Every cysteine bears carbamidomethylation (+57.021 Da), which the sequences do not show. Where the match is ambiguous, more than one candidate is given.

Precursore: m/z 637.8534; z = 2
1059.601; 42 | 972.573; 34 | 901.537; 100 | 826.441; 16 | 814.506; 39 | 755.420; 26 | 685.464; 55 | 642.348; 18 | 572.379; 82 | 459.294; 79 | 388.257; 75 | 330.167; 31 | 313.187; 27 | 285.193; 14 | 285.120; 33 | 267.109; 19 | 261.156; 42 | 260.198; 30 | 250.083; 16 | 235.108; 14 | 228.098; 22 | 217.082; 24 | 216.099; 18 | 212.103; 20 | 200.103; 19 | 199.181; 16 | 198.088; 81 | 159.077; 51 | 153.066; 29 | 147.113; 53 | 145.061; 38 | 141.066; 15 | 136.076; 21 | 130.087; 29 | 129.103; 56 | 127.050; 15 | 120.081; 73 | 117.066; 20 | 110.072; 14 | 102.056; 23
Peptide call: GSASASEILAGALK
Est. probability: 0.99
Next best: none
Mods: none
Formula: C54H95N15O20
Error: +3.5 ppm
Matched intensity: 75%
Measured neutral mass: 1273.692 Da
Fragment assignments:
  901.537 y9
  572.379 y6
  198.088 b3-H2O
  459.294 y5
  388.257 y4
  129.103 y1-H2O
  685.464 y7
  147.113 y1
  159.077 int. SA
  1059.601 y11
  814.506 y8
  145.061 b2
  972.573 y10
  285.120 b4-H2O
  330.167 int. SEI
  260.198 y2
  130.087 y1-NH3
  313.187 int. LAGA
  217.082 int. SE
  102.056 Imm-E
  117.066 a2
  200.103 int. AGA
  216.099 b3
  127.050 b2-H2O
  141.066 int. SA-H2O

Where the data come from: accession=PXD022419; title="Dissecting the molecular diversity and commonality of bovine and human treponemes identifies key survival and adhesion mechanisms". Recorded for this sample: material: cell pellet. Digest: trypsin. The spectra were recorded on Q Exactive.